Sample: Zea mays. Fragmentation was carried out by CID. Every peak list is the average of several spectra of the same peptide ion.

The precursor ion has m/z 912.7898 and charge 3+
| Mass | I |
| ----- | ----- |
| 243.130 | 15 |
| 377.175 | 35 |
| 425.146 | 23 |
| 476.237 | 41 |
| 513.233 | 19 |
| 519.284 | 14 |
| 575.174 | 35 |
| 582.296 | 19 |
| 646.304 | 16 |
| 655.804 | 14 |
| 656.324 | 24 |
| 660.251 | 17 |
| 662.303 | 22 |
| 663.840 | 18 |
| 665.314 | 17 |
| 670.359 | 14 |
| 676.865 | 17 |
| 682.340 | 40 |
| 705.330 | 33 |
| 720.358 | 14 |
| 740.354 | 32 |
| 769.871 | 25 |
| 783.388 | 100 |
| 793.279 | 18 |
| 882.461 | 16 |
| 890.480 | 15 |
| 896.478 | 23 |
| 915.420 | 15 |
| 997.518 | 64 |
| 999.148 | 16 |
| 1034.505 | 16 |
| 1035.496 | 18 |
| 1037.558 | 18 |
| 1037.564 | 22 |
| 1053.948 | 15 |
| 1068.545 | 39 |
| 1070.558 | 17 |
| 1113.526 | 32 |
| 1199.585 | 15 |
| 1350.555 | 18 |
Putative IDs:
- TFQVADGELSYVVQMATITTSLQPH [90%]
Chemical formula: C121H190N30O40S; Cleavages seen: 9 of 24
Marked peaks: internal-EL (243.130); b3 (377.175); b4 (476.237); y12-NH3^2 (655.804); b6 (662.303); y6-NH3 (665.314); y6 (682.340); y7 (783.388); y8 (896.478); y9 (997.518); y10 (1068.545); y11 (1199.585)